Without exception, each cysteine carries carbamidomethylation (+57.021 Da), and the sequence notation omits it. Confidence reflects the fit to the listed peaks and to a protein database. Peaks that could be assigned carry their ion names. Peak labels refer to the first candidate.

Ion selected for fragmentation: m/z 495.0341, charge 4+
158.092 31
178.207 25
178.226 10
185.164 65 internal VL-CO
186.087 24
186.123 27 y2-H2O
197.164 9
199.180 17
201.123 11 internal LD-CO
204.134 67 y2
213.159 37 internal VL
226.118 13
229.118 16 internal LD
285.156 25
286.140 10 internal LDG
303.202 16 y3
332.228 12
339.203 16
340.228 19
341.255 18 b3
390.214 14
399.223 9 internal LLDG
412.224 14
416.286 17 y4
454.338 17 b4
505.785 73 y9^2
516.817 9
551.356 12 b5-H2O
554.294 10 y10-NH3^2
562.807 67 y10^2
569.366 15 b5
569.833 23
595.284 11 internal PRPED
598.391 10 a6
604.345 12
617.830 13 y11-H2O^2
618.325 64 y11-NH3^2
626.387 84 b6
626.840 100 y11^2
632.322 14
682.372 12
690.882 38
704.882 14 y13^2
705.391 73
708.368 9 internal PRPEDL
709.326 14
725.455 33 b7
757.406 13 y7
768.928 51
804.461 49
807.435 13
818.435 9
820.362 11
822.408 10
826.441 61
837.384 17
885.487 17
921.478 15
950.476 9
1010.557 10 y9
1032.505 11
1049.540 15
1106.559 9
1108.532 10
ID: KVLLDGVQNPRPEDLVGK (0.99)
Elemental formula: C87H149N25O27
Mass error: +0.9 ppm
Bond coverage: 11 of 17
Neutral mass: 1976.107 Da
Residues the ladder does not order: K1-L3, P10-R11, P12-D14, G17-K18
Looks chimeric with: NAVTTLWGK, 2+, precursor 495.27. Ions: 186.087 is b2, 285.156 is b3, 390.214 is y3, 604.345 is y5, 705.391 is y6, 804.461 is y7

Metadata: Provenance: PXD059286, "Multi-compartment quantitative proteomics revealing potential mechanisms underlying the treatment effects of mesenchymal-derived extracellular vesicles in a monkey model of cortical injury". The origin of the sample is Macaca mulatta. Conditions of this sample: material: depleted plasma; health: cortical injury of primary motor cortex; time: 14 days after injury (before second infusion). The enzyme used for digestion was trypsin. Precursors were fragmented using HCD; instrument: Orbitrap Fusion Lumos.